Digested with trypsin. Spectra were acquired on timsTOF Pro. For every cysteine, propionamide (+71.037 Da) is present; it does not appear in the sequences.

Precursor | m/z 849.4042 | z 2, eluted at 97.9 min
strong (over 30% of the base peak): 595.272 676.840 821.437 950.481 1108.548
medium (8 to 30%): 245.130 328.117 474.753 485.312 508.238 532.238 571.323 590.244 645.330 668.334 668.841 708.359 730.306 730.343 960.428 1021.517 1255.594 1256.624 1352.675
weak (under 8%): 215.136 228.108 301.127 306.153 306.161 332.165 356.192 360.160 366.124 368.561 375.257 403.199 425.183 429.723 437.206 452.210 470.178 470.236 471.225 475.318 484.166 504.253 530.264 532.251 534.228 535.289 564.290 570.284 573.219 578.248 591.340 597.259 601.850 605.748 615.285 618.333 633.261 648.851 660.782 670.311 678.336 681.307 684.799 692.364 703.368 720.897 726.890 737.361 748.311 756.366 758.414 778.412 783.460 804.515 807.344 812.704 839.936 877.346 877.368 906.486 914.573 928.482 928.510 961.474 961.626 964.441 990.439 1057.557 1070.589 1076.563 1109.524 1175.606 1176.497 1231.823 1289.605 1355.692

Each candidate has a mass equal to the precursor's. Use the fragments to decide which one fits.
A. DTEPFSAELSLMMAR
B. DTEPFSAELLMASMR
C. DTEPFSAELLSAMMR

(C)
The matched b and y ions number 13 for A, 14 for B and 16 for C.

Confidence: 0.99
Fragment ions: 676.840 y12^2+, 595.272 y5, 950.481 y8, 1108.548 y10, 821.437 y7, 1021.517 y9, 708.359 y6, 1352.675 y12, 328.117 b3-18, 508.238 y4, 668.841 y12-17^2+ isotope, 1255.594 y11, 245.130 int(PF), 668.334 y12-17^2+, 645.330 int(PFSAEL), 730.306 b7-18, 590.244 b5, 532.238 int(PFSAE), 877.368 b8, 578.248 y5-17, 748.311 b7, 437.206 y3, 990.439 b9, 403.199 int(PFSA), 306.161 y2